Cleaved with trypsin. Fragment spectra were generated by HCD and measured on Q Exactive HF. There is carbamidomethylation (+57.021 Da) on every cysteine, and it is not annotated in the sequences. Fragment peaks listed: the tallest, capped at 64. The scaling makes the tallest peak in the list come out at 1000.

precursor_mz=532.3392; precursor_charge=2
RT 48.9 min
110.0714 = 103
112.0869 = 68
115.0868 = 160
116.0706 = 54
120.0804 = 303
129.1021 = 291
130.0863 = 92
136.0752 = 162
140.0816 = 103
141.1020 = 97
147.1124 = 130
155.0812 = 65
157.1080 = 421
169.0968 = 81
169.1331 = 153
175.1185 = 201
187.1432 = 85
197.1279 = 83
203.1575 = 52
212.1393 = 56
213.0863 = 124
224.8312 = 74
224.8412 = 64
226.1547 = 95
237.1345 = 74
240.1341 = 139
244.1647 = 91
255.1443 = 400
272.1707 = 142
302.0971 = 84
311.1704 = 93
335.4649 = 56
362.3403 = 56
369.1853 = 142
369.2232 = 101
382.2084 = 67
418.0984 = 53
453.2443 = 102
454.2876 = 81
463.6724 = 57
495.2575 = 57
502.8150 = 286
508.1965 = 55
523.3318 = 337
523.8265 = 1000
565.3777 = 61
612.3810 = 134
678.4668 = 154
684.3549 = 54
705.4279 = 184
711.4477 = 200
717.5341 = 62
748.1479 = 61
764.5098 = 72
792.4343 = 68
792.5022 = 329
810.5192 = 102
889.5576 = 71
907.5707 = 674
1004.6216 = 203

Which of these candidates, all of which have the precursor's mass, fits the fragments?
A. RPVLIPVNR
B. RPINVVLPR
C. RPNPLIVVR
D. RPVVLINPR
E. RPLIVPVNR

D
The matched b and y ions number 6 for A, 7 for B, 5 for C, 11 for D and 5 for E.

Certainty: 99%
Peak assignments:
175.12	y1+ +R
272.17	y2+ +P
612.38	y5+ +LIN
711.45	y6+ +V
810.52	y7+ +V
907.57	y8+ +P
454.29	y8++
565.38	b5+
678.47	b6+ +I
792.50	b7+ +N
889.56	b8+ +P
157.11	y1-H2O+
255.14	y2-NH3+
369.19	y3-NH3+
237.13	b2-NH3+
764.51	a7+
523.33	p-H2O++
523.83	p-NH3++
169.13	PV-CO internal
197.13	PV internal
112.09	imm. R-NH3